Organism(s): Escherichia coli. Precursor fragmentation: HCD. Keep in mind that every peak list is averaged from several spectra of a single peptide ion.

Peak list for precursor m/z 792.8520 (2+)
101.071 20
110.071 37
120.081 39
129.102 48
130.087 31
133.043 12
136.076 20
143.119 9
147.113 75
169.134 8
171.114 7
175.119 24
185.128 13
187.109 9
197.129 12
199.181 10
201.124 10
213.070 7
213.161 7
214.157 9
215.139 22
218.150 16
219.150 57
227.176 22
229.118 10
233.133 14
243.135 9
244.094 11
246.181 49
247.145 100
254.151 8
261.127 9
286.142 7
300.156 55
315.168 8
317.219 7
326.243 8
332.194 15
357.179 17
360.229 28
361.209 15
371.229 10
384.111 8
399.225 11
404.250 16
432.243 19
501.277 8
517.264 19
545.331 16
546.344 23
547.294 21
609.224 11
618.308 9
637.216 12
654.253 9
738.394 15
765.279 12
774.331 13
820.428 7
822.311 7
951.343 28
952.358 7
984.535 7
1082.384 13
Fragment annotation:
- y1 +K, 147.11
- y3 +GI, 317.22
- y4 +S, 404.25
- y8, 820.43
- b5, 637.22
- b6 +Q, 765.28
- b7 +G, 822.31
- b8 +E, 951.34
- b9 +M, 1082.38
- y1-H2O, 129.10
- y1-NH3, 130.09
- b12-H2O²⁺, 654.25
- a2, 213.07
- a5, 609.22
- Q immonium, 101.07
- H immonium, 110.07
- C(cam) immonium, 133.04
- b8+i, 952.36
Peptide call: C[Pyro-carbamidomethyl]PVC[Carbamidomethyl]HQGEMVSGIK
Chance of being right: 0.99
PTMs: cyclised carbamidomethylation on C1 and carbamidomethylation on C4
Calculated mass: 1583.6895 Da
Matched intensity: 30%
From protein: Antitoxin MqsA (mqsA, Q46864)
Residues: 3-16